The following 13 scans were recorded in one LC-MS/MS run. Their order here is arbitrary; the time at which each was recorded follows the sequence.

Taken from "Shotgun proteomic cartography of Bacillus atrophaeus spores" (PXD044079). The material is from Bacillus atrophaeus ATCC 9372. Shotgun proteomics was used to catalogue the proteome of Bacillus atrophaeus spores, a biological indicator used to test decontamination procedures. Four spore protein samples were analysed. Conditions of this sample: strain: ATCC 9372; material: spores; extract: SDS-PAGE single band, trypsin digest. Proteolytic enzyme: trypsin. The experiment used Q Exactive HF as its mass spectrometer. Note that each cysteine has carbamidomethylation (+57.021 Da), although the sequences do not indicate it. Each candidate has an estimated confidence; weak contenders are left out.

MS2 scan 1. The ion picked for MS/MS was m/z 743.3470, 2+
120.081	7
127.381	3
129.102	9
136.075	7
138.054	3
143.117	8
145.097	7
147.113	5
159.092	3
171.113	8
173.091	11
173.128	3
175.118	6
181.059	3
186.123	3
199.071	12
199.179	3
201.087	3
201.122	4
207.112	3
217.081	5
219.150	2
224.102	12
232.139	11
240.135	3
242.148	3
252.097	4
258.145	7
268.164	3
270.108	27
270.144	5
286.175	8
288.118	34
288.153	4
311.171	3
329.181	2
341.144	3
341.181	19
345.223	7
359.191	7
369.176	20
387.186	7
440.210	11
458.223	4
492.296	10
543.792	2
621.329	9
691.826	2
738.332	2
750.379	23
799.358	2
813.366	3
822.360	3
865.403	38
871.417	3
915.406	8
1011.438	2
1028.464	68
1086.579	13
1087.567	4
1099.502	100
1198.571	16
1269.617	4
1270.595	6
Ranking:
1) ESAVAYDEEFLGR, 0.99
Peaks accounted for: 120.081 [imm F] | 136.075 [imm Y] | 143.117 [internal AV-CO] | 171.113 [internal AV] | 175.118 [y1+] | 199.071 [b2-H2O+] | 217.081 [b2+] | 232.139 [y2+] | 240.135 [internal SAV-H2O] | 242.148 [internal AVA] | 258.145 [internal SAV] | 270.108 [b3-H2O+] | 288.118 [b3+] | 329.181 [internal SAVA] | 345.223 [y3+] | 359.191 [a4+] | 369.176 [b4-H2O+] | 387.186 [b4+] | 440.210 [b5-H2O+] | 458.223 [b5+] | 492.296 [y4+] | 621.329 [y5+] | 750.379 [y6+] | 865.403 [y7+] | 1011.438 [y8-NH3+] | 1028.464 [y8+] | 1099.502 [y9+] | 1198.571 [y10+] | 1269.617 [y11+]
RT: 89.5 min

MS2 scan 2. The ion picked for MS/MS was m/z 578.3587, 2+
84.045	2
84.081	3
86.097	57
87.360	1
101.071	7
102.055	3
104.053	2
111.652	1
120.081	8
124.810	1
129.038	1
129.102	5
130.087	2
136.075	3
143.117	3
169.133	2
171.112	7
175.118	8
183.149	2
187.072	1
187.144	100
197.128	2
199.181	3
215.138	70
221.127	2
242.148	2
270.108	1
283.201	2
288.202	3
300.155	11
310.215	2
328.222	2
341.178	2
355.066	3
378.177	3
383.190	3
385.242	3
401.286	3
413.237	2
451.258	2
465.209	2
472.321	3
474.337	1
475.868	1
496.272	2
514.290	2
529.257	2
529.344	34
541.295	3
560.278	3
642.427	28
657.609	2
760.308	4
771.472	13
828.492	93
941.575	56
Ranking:
1) TLIGEIGAILR, 0.99
Peaks accounted for: 84.045 [imm E-H2O] | 86.097 [imm L/I] | 102.055 [imm E] | 143.117 [internal IG-CO] | 171.112 [internal IG] | 175.118 [y1+] | 187.072 [internal GE] | 187.144 [a2+] | 197.128 [b2-H2O+] | 215.138 [b2+] | 242.148 [internal IGA] | 288.202 [y2+] | 300.155 [internal IGE] | 310.215 [b3-H2O+] | 328.222 [b3+] | 385.242 [b4+] | 401.286 [y3+] | 413.237 [internal LIGE] | 472.321 [y4+] | 496.272 [b5-H2O+] | 514.290 [b5+] | 529.344 [y5+] | 642.427 [y6+] | 771.472 [y7+] | 828.492 [y8+] | 941.575 [y9+]
RT: 115.0 min

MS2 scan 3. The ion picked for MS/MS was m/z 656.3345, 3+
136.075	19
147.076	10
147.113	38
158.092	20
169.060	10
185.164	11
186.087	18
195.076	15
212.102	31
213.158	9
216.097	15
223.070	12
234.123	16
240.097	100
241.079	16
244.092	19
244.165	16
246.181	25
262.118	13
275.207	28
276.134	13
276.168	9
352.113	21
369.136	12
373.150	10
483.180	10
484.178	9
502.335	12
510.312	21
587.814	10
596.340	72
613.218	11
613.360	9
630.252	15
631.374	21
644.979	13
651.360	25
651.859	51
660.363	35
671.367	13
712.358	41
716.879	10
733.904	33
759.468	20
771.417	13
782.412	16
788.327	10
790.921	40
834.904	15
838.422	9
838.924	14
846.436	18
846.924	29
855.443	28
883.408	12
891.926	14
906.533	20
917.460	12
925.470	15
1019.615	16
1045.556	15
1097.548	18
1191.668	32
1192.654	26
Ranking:
1) EQENFQGDLFKENIKK, 0.99
Peaks accounted for: 147.113 [y1+] | 158.092 [internal QG-CO] | 186.087 [internal QG] | 216.097 [internal EN-CO] | 234.123 [internal NF-CO] | 240.097 [b2-H2O+] | 241.079 [b2-NH3+] | 244.092 [internal EN] | 262.118 [internal NF] | 275.207 [y2+] | 276.134 [internal FQ] | 276.168 [internal FK] | 369.136 [b3-H2O+] | 483.180 [b4-H2O+] | 502.335 [y4+] | 510.312 [y8++] | 596.340 [y10++] | 613.360 [y5-H2O+] | 630.252 [b5-H2O+] | 631.374 [y5+] | 651.360 [y11-H2O++] | 651.859 [y11-NH3++] | 660.363 [y11++] | 733.904 [y12++] | 759.468 [y6+] | 782.412 [y13-NH3++] | 790.921 [y13++] | 846.436 [y14-H2O++] | 846.924 [y14-NH3++] | 855.443 [y14++] | 906.533 [y7+] | 1019.615 [y8+] | 1191.668 [y10+]
RT: 61.9 min

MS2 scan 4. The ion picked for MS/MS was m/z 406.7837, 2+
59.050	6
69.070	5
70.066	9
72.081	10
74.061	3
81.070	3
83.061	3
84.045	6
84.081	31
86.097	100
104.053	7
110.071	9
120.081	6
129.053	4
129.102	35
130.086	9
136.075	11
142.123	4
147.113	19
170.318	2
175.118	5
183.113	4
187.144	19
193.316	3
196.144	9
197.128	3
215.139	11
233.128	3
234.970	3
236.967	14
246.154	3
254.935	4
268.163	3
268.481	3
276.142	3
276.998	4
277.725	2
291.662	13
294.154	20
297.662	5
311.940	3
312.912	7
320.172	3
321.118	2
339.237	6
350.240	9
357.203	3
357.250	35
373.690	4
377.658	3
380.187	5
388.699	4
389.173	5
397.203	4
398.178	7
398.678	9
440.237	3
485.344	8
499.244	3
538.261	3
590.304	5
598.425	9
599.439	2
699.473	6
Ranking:
1) ITIKPLK, 0.99
Peaks accounted for: 70.066 [imm P] | 74.061 [imm T] | 84.081 [imm K-NH3] | 86.097 [imm L/I] | 129.102 [y1-H2O+] | 130.086 [y1-NH3+] | 147.113 [y1+] | 187.144 [a2+] | 197.128 [b2-H2O+] | 215.139 [b2+] | 339.237 [y3-H2O+] | 350.240 [y6++] | 357.250 [y3+] | 485.344 [y4+] | 598.425 [y5+] | 699.473 [y6+]
RT: 37.4 min

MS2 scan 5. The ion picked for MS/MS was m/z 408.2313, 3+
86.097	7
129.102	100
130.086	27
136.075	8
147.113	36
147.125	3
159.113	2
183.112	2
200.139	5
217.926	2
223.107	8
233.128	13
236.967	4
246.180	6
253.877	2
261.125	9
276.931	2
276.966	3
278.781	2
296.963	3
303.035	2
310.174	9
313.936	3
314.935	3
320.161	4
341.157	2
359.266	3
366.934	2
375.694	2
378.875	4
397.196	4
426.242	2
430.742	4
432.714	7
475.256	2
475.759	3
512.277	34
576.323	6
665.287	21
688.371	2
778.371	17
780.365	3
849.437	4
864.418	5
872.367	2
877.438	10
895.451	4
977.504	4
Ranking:
1) AKYTREDIVK, 0.99
Peaks accounted for: 86.097 [imm L/I] | 129.102 [y1-H2O+] | 130.086 [y1-NH3+] | 136.075 [imm Y] | 147.113 [y1+] | 183.112 [b2-NH3+] | 200.139 [b2+] | 246.180 [y2+] | 359.266 [y3+] | 430.742 [y7++] | 432.714 [b7++] | 512.277 [y8++] | 576.323 [y9++] | 864.418 [b7+] | 977.504 [b8+]
RT: 21.6 min

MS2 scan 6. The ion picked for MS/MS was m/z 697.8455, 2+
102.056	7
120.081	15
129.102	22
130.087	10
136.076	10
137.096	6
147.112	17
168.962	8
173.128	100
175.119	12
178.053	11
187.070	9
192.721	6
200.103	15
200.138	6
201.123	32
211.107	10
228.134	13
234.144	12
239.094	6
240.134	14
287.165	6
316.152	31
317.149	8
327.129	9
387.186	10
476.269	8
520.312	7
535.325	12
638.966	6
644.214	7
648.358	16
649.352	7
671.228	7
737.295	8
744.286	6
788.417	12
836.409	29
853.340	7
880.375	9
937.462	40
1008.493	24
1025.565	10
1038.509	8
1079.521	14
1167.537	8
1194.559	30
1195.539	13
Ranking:
1) SIDAATGMATELSK, 0.99
Peaks accounted for: 102.056 [imm E] | 129.102 [y1-H2O+] | 130.087 [y1-NH3+] | 147.112 [y1+] | 173.128 [a2+] | 187.070 [internal DA] | 201.123 [b2+] | 234.144 [y2+] | 316.152 [b3+] | 387.186 [b4+] | 476.269 [y4+] | 648.358 [y6+] | 836.409 [y8+] | 937.462 [y9+] | 1008.493 [y10+] | 1079.521 [y11+] | 1194.559 [y12+]
RT: 76.0 min

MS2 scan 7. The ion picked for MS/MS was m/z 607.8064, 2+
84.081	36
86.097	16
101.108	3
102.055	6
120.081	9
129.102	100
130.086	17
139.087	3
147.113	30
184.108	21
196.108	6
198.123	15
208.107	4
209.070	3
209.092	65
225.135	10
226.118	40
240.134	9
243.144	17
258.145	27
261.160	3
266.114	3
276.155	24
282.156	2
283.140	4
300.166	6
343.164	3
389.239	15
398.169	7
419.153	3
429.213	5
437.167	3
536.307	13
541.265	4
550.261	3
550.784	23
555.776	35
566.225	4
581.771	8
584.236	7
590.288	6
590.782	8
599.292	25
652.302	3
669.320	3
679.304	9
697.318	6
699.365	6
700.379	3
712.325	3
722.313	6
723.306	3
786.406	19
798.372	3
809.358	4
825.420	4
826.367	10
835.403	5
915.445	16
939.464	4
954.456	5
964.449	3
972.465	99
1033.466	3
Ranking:
1) NKGESYFIEK, 0.99
Peaks accounted for: 84.081 [imm K-NH3] | 86.097 [imm L/I] | 101.108 [imm K] | 102.055 [imm E] | 120.081 [imm F] | 129.102 [y1-H2O+] | 130.086 [y1-NH3+] | 147.113 [y1+] | 225.135 [b2-H2O+] | 226.118 [b2-NH3+] | 243.144 [b2+] | 258.145 [y2-H2O+] | 261.160 [internal FI] | 276.155 [y2+] | 282.156 [b3-H2O+] | 283.140 [b3-NH3+] | 300.166 [b3+] | 389.239 [y3+] | 398.169 [internal SYF] | 429.213 [b4+] | 437.167 [internal GESY] | 536.307 [y4+] | 550.784 [y9++] | 599.292 [parent-NH3++] | 679.304 [b6+] | 699.365 [y5+] | 786.406 [y6+] | 798.372 [a7+] | 826.367 [b7+] | 915.445 [y7+] | 939.464 [b8+] | 954.456 [y8-H2O+] | 972.465 [y8+]
RT: 38.3 min

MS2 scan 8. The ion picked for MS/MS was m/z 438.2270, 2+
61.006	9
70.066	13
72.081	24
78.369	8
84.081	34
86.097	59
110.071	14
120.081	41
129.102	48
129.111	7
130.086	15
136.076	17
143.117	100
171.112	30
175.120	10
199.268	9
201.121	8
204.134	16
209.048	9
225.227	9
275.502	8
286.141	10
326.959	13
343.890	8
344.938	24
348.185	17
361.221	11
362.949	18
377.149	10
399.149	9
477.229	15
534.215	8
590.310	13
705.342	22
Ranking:
1) GIDIESGGK, 0.99
Peaks accounted for: 84.081 [imm K-NH3] | 86.097 [imm L/I] | 129.102 [y1-H2O+] | 130.086 [y1-NH3+] | 143.117 [a2+] | 171.112 [b2+] | 204.134 [y2+] | 286.141 [b3+] | 348.185 [y4+] | 477.229 [y5+] | 590.310 [y6+] | 705.342 [y7+]
RT: 38.0 min

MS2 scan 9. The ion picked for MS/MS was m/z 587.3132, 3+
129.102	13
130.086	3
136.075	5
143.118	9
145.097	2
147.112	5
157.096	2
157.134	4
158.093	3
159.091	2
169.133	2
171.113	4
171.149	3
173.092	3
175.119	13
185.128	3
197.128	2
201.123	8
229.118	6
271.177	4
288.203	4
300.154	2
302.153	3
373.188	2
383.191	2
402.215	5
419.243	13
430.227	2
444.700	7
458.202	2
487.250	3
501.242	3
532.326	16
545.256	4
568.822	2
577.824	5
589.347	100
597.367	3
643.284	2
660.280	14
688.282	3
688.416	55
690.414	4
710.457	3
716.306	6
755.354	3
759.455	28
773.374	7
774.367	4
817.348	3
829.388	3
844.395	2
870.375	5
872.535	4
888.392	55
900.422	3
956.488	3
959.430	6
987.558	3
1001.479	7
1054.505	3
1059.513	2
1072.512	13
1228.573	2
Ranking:
1) ATKEDDIDLAVGIMLR, 0.99
Peaks accounted for: 129.102 [internal VG-CO] | 143.118 [internal AV-CO] | 145.097 [a2+] | 157.096 [internal VG] | 157.134 [internal LA-CO] | 158.093 [y1-NH3+] | 171.113 [internal AV] | 173.092 [b2+] | 175.119 [y1+] | 185.128 [internal LA] | 201.123 [internal DI-CO] | 229.118 [internal DI] | 271.177 [y2-NH3+] | 288.203 [y2+] | 300.154 [internal DLA] | 302.153 [internal GIM] | 402.215 [y3-NH3+] | 419.243 [y3+] | 430.227 [b4+] | 444.700 [b8++] | 487.250 [y13+++] | 501.242 [b9++] | 532.326 [y4+] | 545.256 [b5+] | 589.347 [y5+] | 660.280 [b6+] | 688.416 [y6+] | 755.354 [b7-H2O+] | 759.455 [y7+] | 870.375 [b8-H2O+] | 872.535 [y8+] | 888.392 [b8+] | 987.558 [y9+] | 1001.479 [b9+] | 1054.505 [b10-H2O+] | 1072.512 [b10+]
RT: 109.1 min

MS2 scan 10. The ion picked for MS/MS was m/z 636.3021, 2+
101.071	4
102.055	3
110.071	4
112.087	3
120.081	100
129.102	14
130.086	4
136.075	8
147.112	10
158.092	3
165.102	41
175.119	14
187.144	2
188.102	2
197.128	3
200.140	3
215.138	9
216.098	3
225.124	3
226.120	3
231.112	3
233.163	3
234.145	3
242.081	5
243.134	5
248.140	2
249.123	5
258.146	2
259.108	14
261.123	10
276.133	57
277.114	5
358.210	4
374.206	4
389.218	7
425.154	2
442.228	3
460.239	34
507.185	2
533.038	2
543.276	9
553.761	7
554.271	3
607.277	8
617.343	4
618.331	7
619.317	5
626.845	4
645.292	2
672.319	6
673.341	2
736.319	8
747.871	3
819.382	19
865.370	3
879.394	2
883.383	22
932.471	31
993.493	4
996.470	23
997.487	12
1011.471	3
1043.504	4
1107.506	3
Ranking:
1) FQLFEM[+15.9949]PSEK, 0.99
Peaks accounted for: 101.071 [imm Q] | 102.055 [imm E] | 120.081 [imm F] | 129.102 [y1-H2O+] | 130.086 [y1-NH3+] | 147.112 [y1+] | 248.140 [a2+] | 258.146 [y2-H2O+] | 259.108 [b2-NH3+] | 276.133 [b2+] | 389.218 [b3+] | 442.228 [y4-H2O+] | 460.239 [y4+] | 543.276 [y5-CH4SO+] | 553.761 [y9-H2O++] | 607.277 [y5+] | 672.319 [y6-CH4SO+] | 736.319 [y6+] | 819.382 [y7-CH4SO+] | 865.370 [y7-H2O+] | 883.383 [y7+] | 932.471 [y8-CH4SO+] | 996.470 [y8+] | 1107.506 [y9-NH3+]
RT: 84.7 min

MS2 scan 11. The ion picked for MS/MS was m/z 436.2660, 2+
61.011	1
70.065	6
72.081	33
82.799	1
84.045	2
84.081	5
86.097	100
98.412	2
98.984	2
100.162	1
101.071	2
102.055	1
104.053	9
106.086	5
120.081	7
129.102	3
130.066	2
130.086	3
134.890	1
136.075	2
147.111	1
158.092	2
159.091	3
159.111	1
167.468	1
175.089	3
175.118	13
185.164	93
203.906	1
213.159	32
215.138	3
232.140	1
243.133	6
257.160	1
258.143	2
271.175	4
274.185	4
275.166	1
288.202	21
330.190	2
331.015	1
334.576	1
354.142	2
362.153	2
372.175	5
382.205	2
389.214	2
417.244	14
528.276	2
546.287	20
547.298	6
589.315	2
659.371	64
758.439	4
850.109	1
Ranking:
1) LVLEEIR, 0.99
Peaks accounted for: 72.081 [imm V] | 84.045 [imm E-H2O] | 86.097 [imm L/I] | 102.055 [imm E] | 158.092 [y1-NH3+] | 175.118 [y1+] | 185.164 [a2+] | 213.159 [b2+] | 215.138 [internal LE-CO] | 243.133 [internal LE] | 271.175 [y2-NH3+] | 288.202 [y2+] | 330.190 [y5++] | 372.175 [internal LEE] | 417.244 [y3+] | 528.276 [y4-H2O+] | 546.287 [y4+] | 659.371 [y5+] | 758.439 [y6+]
RT: 71.5 min

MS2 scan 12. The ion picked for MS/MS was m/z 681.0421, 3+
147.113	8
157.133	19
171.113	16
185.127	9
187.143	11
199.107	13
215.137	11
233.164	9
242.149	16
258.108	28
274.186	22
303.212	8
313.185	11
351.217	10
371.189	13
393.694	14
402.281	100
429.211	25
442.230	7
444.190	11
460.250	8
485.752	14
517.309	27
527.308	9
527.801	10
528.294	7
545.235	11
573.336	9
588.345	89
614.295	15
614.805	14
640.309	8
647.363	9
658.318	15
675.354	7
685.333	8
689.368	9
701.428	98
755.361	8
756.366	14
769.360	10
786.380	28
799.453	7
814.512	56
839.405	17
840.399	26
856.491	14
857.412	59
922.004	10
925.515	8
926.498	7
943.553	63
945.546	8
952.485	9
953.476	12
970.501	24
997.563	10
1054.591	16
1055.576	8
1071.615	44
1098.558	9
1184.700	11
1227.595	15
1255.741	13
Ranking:
1) TPMNTLQALQELIADVRK, 0.95
2) PTMNTLQALQELIADVRK, 0.05
These differ by one swap of neighbours.
Peaks accounted for for the first candidate: 147.113 [y1+] | 157.133 [internal AL-CO] | 171.113 [a2+] | 185.127 [internal AL] | 187.143 [internal TL-CO] | 199.107 [b2+] | 215.137 [internal TL] | 242.149 [internal LQ] | 258.108 [internal QE] | 303.212 [y2+] | 313.185 [internal LQA] | 351.217 [y6++] | 371.189 [internal LQE] | 402.281 [y3+] | 442.230 [internal ALQE] | 444.190 [b4+] | 517.309 [y4+] | 527.308 [y9-H2O++] | 527.801 [y9-NH3++] | 545.235 [b5+] | 588.345 [y5+] | 640.309 [b6-H2O+] | 658.318 [b6+] | 685.333 [internal PMNTLQ] | 701.428 [y6+] | 769.360 [b7-NH3+] | 786.380 [b7+] | 799.453 [y14++] | 814.512 [y7+] | 839.405 [b8-H2O+] | 840.399 [b8-NH3+] | 856.491 [y15++] | 857.412 [b8+] | 922.004 [y16++] | 943.553 [y8+] | 952.485 [b9-H2O+] | 953.476 [b9-NH3+] | 970.501 [b9+] | 1054.591 [y9-NH3+] | 1071.615 [y9+] | 1098.558 [b10+] | 1184.700 [y10+] | 1227.595 [b11+] | 1255.741 [y11+]
RT: 117.8 min

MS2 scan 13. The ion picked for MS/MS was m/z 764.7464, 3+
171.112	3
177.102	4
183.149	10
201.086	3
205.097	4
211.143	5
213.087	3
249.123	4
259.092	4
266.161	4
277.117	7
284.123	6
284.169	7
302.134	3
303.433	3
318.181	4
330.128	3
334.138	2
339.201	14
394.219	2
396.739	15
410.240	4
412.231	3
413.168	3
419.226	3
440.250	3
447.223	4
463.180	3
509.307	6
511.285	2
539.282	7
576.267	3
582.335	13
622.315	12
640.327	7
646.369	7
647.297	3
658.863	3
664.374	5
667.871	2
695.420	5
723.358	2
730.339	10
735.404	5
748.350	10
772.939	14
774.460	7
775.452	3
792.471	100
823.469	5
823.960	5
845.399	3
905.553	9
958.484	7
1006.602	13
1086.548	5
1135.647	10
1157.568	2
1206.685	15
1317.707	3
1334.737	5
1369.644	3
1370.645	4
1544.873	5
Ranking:
1) LGFEEATPIQAETIPLGLQHK, 0.99
Peaks accounted for: 171.112 [b2+] | 177.102 [internal GF-CO] | 183.149 [internal PI-CO] | 201.086 [internal EA] | 205.097 [internal GF] | 211.143 [internal PI] | 249.123 [internal FE-CO] | 259.092 [internal EE] | 266.161 [y2-H2O+] | 277.117 [internal FE] | 284.123 [internal EAT-H2O] | 284.169 [y2+] | 302.134 [internal EAT] | 318.181 [b3+] | 330.128 [internal EEA] | 334.138 [internal GFE] | 339.201 [internal PIQ] | 394.219 [y3-H2O+] | 396.739 [y7++] | 410.240 [internal PIQA] | 412.231 [y3+] | 419.226 [a4+] | 440.250 [internal TPIQ] | 447.223 [b4+] | 463.180 [internal GFEE] | 509.307 [internal PLGLQ] | 539.282 [internal PIQAE] | 576.267 [b5+] | 582.335 [y5+] | 640.327 [internal PIQAET] | 646.369 [internal PLGLQH] | 647.297 [b6+] | 658.863 [y12-H2O++] | 667.871 [y12++] | 695.420 [y6+] | 730.339 [b7-H2O+] | 748.350 [b7+] | 772.939 [y14++] | 775.452 [y7-NH3+] | 792.471 [y7+] | 823.469 [y15++] | 845.399 [b8+] | 905.553 [y8+] | 958.484 [b9+] | 1006.602 [y9+] | 1086.548 [b10+] | 1135.647 [y10+] | 1157.568 [b11+] | 1206.685 [y11+] | 1317.707 [y12-NH3+] | 1334.737 [y12+] | 1369.644 [b13-H2O+] | 1370.645 [b13-NH3+] | 1544.873 [y14+]
RT: 107.2 min